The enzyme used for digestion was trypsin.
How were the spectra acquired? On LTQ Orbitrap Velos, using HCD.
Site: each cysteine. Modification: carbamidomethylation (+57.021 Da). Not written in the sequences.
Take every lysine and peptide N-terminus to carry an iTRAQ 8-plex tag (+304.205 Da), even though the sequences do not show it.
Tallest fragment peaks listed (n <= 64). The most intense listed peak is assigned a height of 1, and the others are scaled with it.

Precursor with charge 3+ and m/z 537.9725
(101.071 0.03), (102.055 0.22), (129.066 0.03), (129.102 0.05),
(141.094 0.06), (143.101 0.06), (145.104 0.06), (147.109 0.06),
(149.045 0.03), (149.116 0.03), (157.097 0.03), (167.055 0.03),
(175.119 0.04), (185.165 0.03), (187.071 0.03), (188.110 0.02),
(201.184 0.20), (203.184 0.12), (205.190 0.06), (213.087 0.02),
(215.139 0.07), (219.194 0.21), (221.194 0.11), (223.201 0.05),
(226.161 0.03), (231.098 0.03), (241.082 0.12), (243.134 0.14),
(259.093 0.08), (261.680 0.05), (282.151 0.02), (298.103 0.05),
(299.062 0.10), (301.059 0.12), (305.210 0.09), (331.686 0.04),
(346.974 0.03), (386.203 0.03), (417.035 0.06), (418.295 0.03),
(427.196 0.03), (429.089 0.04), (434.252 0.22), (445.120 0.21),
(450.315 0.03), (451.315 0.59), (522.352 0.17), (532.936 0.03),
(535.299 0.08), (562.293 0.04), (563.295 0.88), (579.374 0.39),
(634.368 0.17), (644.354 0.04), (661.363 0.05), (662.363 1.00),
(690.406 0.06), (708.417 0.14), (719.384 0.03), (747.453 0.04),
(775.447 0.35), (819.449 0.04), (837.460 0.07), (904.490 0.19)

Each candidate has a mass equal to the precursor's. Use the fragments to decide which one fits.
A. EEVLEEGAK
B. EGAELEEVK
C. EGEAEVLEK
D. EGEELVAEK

The answer is A.

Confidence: 0.99
Fragment ions:
662.363  b3
563.295  b2
451.315  y1
579.374  y3
775.447  b4
434.252  b1
102.055  immonium E
904.490  b5
522.352  y2
634.368  a3
708.417  y4
243.134  LE internal
241.082  EE-H2O internal
305.210  whole tag
259.093  EE internal
535.299  a2
837.460  y5
215.139  LE-CO internal
690.406  y4-H2O
261.680  y2++
644.354  b3-H2O
819.449  y5-H2O
747.453  a4
231.098  EE-CO internal
226.161  y1++
101.071  GA-CO internal
129.066  GA internal
187.071  EG internal